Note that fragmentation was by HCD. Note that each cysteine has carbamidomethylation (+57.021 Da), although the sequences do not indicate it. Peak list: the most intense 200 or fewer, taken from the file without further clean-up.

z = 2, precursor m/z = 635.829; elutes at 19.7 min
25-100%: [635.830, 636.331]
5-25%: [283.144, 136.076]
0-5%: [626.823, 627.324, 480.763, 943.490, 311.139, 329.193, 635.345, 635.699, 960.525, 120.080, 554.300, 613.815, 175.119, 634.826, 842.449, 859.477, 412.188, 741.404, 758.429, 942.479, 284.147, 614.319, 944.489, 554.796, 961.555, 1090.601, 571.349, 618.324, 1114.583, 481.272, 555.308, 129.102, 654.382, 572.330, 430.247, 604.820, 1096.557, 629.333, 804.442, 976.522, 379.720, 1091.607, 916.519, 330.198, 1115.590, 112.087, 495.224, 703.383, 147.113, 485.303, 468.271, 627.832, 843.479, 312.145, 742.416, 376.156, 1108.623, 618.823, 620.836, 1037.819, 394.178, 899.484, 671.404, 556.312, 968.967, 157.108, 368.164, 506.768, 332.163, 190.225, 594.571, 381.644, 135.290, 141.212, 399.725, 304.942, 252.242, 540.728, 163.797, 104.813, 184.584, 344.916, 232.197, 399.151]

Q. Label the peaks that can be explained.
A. 175.119 [y1 +R] | 329.193 [y3 +PG] | 485.303 [y4 +R] | 572.330 [y5 +S] | 671.404 [y6 +V] | 758.429 [y7 +S] | 379.720 [y7^2] | 859.477 [y8 +T] | 430.247 [y8^2] | 960.525 [y9 +T] | 480.763 [y9^2] | 554.300 [y10^2 +F] | 311.139 [b2 +YF] | 412.188 [b3 +T] | 942.479 [b8] | 1096.557 [b10 +PG] | 157.108 [y1-H2O] | 468.271 [y4-NH3] | 654.382 [y6-NH3] | 741.404 [y7-NH3] | 842.449 [y8-NH3] | 943.490 [y9-NH3] | 394.178 [b3-H2O] | 495.224 [b4-H2O] | 283.144 [a2] | 626.823 [precursor-H2O^2] | 635.830 [precursor^2] | 112.087 [immonium R-NH3] | 120.080 [immonium F] | 136.076 [immonium Y] | 284.147 [a2 iso1] | 312.145 [b2 iso1] | 330.198 [y3 iso1] | 554.796 [y10^2 iso1] | 627.324 [precursor-H2O^2 iso1] | 636.331 [precursor^2 iso1] | 944.489 [y9-NH3 iso1]

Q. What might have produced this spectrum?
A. YFTTSVSRPGR
Confidence in the match: almost certain, 99%

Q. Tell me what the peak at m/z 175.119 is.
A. The peak at m/z 175.119 belongs to y1, i.e. the last residue (R), charge 1+.

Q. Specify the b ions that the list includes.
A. b2, b3, b8 and b10.

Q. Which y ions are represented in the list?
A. y1, y3, y4, y5, y6, y7, y8, y9 and y10.